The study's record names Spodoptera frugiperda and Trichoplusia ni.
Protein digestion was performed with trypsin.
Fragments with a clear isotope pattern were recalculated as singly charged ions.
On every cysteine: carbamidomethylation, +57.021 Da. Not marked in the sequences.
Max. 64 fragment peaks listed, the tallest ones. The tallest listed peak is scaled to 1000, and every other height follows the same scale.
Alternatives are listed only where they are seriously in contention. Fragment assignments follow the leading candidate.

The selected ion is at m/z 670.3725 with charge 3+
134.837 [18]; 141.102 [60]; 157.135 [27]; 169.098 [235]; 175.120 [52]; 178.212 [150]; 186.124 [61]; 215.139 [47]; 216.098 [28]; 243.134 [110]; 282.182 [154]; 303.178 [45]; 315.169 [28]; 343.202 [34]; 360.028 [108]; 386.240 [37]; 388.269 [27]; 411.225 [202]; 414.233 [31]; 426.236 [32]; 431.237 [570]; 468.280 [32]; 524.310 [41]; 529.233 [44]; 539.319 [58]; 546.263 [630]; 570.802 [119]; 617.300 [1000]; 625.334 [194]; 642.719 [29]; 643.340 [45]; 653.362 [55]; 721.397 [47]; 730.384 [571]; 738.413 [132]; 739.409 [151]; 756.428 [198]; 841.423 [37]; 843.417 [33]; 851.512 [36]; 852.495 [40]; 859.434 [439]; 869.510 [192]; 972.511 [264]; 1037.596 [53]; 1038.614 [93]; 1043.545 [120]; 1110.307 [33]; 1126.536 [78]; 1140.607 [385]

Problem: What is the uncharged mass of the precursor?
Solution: With 1.00728 as the proton mass, (m/z − 1.00728) × 3 = 2008.096 Da.

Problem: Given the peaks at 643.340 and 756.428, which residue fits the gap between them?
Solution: The residue matching the gap of 113.088 is leucine or isoleucine (L/I), residue mass 113.084.

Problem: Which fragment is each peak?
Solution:
ion	m/z
int(PA-CO)	141.102
int(PA)	169.098
y1+	175.120
int(TI)	215.139
int(LE)	243.134
int(IPA)	282.182
y2+	303.178
b3+	315.169
a4+	386.240
int(PALE)	411.225
b4+	414.233
y3+	431.237
int(PALEL)	524.310
y4-NH3+	529.233
y4+	546.263
y10++	570.802
y5+	617.300
b6-H2O+	625.334
b6+	643.340
y6+	730.384
b7-H2O+	738.413
b7-NH3+	739.409
b7+	756.428
y7-H2O+	841.423
b8-H2O+	851.512
b8-NH3+	852.495
y7+	859.434
b8+	869.510
y8+	972.511
b10+	1037.596
y9+	1043.545
y10+	1140.607

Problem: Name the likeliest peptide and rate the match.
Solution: ISNVQTIIPALELAN(+0.98)QQR
P(correct): 98%

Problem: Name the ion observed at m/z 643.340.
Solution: The ion observed at m/z 643.340 is b6+. It represents the first 6 residues (ISNVQT), charge 1+.

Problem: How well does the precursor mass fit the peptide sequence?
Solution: Expected m/z 670.3724; deviation +0.2 ppm.

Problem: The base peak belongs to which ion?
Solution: Ion: y5+. m/z: 617.300. Corresponds to the last 5 residues (ANQQR), charge 1+.

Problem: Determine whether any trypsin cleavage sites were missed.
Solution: No missed cleavages.